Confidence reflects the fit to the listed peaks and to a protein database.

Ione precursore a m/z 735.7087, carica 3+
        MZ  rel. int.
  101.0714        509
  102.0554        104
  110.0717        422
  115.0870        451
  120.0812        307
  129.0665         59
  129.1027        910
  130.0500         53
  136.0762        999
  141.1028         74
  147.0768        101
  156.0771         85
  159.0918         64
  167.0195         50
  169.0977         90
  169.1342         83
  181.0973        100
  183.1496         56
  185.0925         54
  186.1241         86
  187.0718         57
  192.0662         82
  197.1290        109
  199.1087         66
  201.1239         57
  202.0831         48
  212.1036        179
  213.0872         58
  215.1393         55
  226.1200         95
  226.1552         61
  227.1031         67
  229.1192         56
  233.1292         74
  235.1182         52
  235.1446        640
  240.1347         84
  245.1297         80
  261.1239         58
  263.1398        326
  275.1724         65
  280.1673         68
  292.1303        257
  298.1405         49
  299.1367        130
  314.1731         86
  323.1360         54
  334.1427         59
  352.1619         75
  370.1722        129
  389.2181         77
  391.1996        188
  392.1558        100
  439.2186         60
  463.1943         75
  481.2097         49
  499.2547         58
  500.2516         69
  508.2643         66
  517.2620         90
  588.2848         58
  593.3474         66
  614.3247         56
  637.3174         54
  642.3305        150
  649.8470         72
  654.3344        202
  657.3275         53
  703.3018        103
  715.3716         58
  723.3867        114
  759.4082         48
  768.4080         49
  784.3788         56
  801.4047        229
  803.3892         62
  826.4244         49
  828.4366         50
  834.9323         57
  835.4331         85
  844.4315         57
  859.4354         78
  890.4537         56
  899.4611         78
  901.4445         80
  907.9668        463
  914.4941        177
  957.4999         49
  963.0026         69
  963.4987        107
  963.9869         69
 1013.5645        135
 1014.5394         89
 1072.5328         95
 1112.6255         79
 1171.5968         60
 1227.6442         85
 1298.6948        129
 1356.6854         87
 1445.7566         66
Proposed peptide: VYQPNSAFADVVIFHQNKQ
Probability correct: 0.99
PTMs: none; Precursor error: +1.3 ppm; Share of listed intensity explained: 58%; Order not fixed by the main ion series: V1-Y2, N5-A7, H15-Q16
Fragment annotation: imm(Y) (136.08) | a2 (235.14) | imm(Q) (101.07) | y16²⁺ (907.97) | imm(H) (110.07) | b2 (263.14) | imm(F) (120.08) | int YQ (292.13) | y6 (801.40) | y5 (654.33) | b3 (391.20) | int PN (212.10) | y7 (914.49) | y8 (1013.56) | int PNS (299.14) | int PNSA (370.17) | y11 (1298.69) | y12²⁺ (723.39) | y17-H2O²⁺ iso1 (963.50) | y1 (147.08) | int QP (226.12) | int DVV (314.17) | y10 (1227.64) | b2-H2O (245.13) | y9 (1112.63) | y15²⁺ (859.44) | y16-NH3²⁺ (899.46) | y3 (389.22) | y11²⁺ (649.85) | y4-NH3 (500.25) | y17-H2O²⁺ (963.00) | int HQNK (508.26) | y12 (1445.76) | y2 (275.17) | y1-H2O (129.07) | int FAD (334.14) | int AD (187.07) | y6-NH3 (784.38) | y10²⁺ (614.32) | y5-NH3 (637.32) | y1-NH3 (130.05) | int NS (202.08)

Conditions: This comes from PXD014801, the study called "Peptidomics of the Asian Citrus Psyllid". Origin (species): Diaphorina citri. Peptides extracted with phenol, chloroform/methanol or TCA/acetone methods, separated by centrifugal ultrafiltration, desalted, and analysed by high-resolution LC-MS/MS on an Orbitrap Fusion Lumos. There was no protease digestion in this experiment. What were the spectra measured on? Orbitrap Fusion Lumos.